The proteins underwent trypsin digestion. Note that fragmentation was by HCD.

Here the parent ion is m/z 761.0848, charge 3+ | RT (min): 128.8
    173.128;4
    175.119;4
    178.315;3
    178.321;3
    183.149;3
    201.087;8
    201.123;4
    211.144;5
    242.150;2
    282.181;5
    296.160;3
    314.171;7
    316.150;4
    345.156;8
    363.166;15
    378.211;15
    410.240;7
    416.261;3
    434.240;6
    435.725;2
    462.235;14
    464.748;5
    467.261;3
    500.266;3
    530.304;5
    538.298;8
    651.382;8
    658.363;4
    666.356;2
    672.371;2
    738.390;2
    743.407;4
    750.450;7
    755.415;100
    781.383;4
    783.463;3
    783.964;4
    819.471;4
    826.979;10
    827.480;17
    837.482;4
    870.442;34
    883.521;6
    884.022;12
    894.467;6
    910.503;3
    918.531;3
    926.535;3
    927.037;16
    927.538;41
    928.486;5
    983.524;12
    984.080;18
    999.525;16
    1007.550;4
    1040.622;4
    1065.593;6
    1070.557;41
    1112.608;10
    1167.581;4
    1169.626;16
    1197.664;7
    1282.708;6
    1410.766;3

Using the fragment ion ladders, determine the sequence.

Precursor m/z = 761.0848, charge = 3+, neutral mass = 2280.233 Da.

y fragments, read from the C-terminus, starting with one water and one proton (19.018):
y1 175.119: +156.101 = R
y ion 416.261: +241.142 = a gap, perhaps L/I + Q
y ion 530.304: +114.043 = N
y ion 658.363: +128.059 = Q
y ion 755.415: +97.052 = P
y ion 870.442: +115.027 = D
y ion 983.524: +113.082 = L/I
y ion 1070.557: +87.033 = S
y ion 1169.626: +99.069 = V
y ion 1282.708: +113.082 = L/I
y ion 1410.766: +128.058 = a gap, perhaps Q, or A + G
From the last y ion up to MH+: 870.47 = residues left unassigned

b ladder from the N-terminus, baseline proton = 1.007:
b ion 363.166: +362.159 = residues left unassigned
b ion 462.235: +99.069 = V
b ion 672.371: +210.136 = a gap, perhaps L/I + P
b ion 743.407: +71.036 = A
b ion 928.486: +185.079 = a gap, perhaps A + N, or G + Q
b ion 999.525: +71.039 = A
b ion 1112.608: +113.083 = L/I

From b 743.407, y 1410.766 and the neutral mass: 128.07 = Q
From b 928.486, y 1410.766 and the neutral mass: 57.00 = G

Result: [362.159 Da]V[210.136 Da]AQGALVSLDPQN[241.142 Da]R, incomplete where a mass is shown. L is written for L/I.

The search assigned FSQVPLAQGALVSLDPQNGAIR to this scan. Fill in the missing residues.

FSQ weighs 362.159, for the gap of 362.159.
PL weighs 210.137, for the gap of 210.136.
GAI weighs 241.143, for the gap of 241.142.
Whole peptide: calculated 2280.223 Da, measured 2280.233.

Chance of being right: 99%
Assigned peaks: y1 = 175.119; y4 = 416.261; y5 = 530.304; y6 = 658.363; y7 = 755.415; y7 2+ = 378.211; y8 = 870.442; y8 2+ = 435.725; y9 = 983.524; y10 = 1070.557; y11 = 1169.626; y12 = 1282.708; y14 = 1410.766; y18 2+ = 910.503; b3 = 363.166; b4 = 462.235; b6 = 672.371; b7 = 743.407; b9 = 928.486; b10 = 999.525; b11 = 1112.608; y7-NH3 = 738.390; b3-H2O = 345.156; a4 = 434.240; internal-SL-CO = 173.128; internal-PL-CO = 183.149; internal-SL = 201.123; internal-PL = 211.144; internal-GAL = 242.150; internal-PLA = 282.181; internal-SLD = 316.150; internal-PLAQ = 410.240; internal-PLAQG = 467.261; internal-PLAQGA = 538.298